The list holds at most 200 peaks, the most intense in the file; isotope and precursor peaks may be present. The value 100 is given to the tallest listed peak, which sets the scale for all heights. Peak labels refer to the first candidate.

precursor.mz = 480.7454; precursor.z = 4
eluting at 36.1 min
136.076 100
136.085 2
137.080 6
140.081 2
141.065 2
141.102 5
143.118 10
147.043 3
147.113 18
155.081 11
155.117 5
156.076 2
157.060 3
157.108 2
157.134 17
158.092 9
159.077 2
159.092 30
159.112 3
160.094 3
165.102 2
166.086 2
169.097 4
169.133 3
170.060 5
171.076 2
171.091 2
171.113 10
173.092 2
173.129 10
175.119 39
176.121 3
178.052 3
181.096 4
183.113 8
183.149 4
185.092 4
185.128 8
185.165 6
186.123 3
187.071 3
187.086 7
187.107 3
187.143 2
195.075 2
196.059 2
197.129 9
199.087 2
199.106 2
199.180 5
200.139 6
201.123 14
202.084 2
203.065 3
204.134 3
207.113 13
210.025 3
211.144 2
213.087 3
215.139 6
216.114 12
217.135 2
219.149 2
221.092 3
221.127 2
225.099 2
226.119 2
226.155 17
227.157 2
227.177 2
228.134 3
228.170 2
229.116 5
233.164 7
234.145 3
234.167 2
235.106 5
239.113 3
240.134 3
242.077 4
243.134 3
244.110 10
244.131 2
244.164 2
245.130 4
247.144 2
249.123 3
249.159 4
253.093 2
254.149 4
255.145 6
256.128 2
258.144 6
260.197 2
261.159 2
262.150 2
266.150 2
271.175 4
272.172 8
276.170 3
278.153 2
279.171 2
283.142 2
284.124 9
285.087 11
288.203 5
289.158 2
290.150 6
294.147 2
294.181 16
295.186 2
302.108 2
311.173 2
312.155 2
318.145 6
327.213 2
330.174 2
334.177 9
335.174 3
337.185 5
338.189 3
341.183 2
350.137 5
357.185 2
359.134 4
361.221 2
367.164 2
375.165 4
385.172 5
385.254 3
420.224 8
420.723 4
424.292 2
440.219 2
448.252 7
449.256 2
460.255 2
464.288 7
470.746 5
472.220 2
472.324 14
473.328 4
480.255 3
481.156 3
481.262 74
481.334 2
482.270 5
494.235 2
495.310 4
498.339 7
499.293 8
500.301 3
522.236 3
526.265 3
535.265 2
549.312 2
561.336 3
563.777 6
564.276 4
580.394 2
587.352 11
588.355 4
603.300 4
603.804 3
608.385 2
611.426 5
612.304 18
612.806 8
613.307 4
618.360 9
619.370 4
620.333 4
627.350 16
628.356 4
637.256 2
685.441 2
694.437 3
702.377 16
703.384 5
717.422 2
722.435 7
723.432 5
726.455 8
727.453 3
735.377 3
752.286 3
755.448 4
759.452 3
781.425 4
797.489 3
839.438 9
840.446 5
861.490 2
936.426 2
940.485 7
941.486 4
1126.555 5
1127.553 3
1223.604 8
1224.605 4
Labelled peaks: 175.119 y1 +R | 288.203 y2 +L | 472.324 y4 +AL | 587.352 y5 +D | 294.181 y5(2+) | 702.377 y6 +D | 839.438 y7 +H | 420.224 y7(2+) | 940.485 y8 +T | 470.746 y8(2+) | 535.265 y9(2+) +E | 357.185 y9(3+) | 1126.555 y10 +G | 563.777 y10(2+) | 1223.604 y11 +P | 612.304 y11(2+) | 171.113 b2 +LG | 472.220 b4 +WD | 157.108 y1-H2O | 158.092 y1-NH3 | 271.175 y2-NH3 | 526.265 y9-H2O(2+) | 603.300 y11-H2O(2+) | 143.118 a2 | 284.124 internal-PGE | 341.183 internal-DPK | 359.134 internal-GWD | 385.172 internal-PGET | 637.256 internal-PGETHD | 159.092 immonium W | 160.094 immonium W iso1 | 176.121 y1 iso1 | 420.723 y7(2+) iso1 | 473.328 y4 iso1 | 564.276 y10(2+) iso1 | 588.355 y5 iso1 | 603.804 y11-H2O(2+) iso1 | 612.806 y11(2+) iso1 | 613.307 y11(2+) iso2 | 703.384 y6 iso1 | 840.446 y7 iso1 | 941.486 y8 iso1 | 1127.553 y10 iso1 | 1224.605 y11 iso1
Best candidate: LGWDPKPGETHDDALLR (50%) or IGWDPKPGETHDDALLR (50%)
These differ only by I and L, which have the same mass.
Measured neutral mass: 1918.952 Da

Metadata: The protein sample was treated with trypsin for digestion. The technique used to fragment the peptides was HCD.